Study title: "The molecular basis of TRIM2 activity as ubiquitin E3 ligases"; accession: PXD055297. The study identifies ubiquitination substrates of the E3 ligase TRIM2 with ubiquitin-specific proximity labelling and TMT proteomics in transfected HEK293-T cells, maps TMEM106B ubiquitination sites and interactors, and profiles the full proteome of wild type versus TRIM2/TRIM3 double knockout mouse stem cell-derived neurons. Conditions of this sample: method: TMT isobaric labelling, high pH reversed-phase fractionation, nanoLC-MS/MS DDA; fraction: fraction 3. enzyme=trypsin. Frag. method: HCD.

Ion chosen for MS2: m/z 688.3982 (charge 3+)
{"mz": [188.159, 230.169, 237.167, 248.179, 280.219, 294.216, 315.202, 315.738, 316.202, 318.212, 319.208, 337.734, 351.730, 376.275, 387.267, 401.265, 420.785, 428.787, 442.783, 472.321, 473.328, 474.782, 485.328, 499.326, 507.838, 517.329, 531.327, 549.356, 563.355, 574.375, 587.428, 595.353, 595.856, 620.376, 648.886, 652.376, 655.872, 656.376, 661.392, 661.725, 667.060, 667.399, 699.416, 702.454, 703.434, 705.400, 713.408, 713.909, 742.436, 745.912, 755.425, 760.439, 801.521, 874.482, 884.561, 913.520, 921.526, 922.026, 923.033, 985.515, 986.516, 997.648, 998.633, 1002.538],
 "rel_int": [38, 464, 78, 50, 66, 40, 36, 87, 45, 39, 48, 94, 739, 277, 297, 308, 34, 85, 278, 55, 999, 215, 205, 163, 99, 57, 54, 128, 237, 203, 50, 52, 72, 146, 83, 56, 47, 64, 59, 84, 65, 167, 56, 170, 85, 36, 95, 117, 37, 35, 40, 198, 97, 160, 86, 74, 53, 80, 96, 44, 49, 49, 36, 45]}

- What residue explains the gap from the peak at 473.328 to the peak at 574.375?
  Subtraction gives 101.047, which matches the residue mass of threonine (T) (101.048).

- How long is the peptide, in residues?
  Residues: 12.

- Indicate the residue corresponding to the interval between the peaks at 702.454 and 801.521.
  The observed gap, 99.067, agrees with the residue mass of valine (V), 99.068.

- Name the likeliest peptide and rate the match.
    [TMT6plex]-K[TMT6plex]DVM[Oxidation]LQNGETPK[TMT6plex] (high)

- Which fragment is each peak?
  230.17 (tag ion) | 237.17 (y2(2+)) | 294.22 (b1(2+)) | 351.73 (b2(2+)) | 376.28 (y1) | 401.27 (b3(2+)) | 473.33 (y2) | 474.78 (b4(2+)) | 531.33 (b5(2+)) | 574.38 (y3) | 587.43 (b1) | 595.35 (b6(2+)) | 595.86 (b6(2+) isotope) | 652.38 (b7(2+)) | 667.06 (parent-64(3+)) | 702.45 (b2) | 742.44 (y5-18) | 760.44 (y5) | 801.52 (b3) | 874.48 (y6) | 884.56 (b4-64) | 985.52 (y7-17) | 986.52 (y7-17 isotope) | 997.65 (b5-64) | 1002.54 (y7)

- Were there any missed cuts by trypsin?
  Missed after K1; count 1.

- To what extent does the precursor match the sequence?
  A theoretical m/z of 688.3973 puts the error at +1.3 ppm.